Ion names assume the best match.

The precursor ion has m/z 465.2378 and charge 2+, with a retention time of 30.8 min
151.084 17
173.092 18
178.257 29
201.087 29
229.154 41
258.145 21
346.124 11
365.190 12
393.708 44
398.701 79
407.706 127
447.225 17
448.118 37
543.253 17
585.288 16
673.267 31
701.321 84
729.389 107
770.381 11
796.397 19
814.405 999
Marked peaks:
  229.154 y2 +LP
  729.389 y6
  201.087 b2 +AE
  701.321 b6
  814.405 b7 +L
  407.706 b7(2+)
  796.397 b7-H2O
  398.701 b7-H2O(2+)
  173.092 a2
Best match: AERQSELP (prob. 40%); alternatively AEDARGTLP (prob. 30%); alternatively AEREASGIP (prob. 5%)
The fragments do not clearly separate these candidates.

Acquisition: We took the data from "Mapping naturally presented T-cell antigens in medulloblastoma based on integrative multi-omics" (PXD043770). Taxonomy: Homo sapiens. Sample details: material: brain tumor tissue; clinical group: medulloblastoma; extract: HLA class I immunoprecipitation (W6/32). No digest: the peptides were measured without adding a protease. The measurements used Orbitrap Fusion Lumos as the mass spectrometer and CID for fragmentation.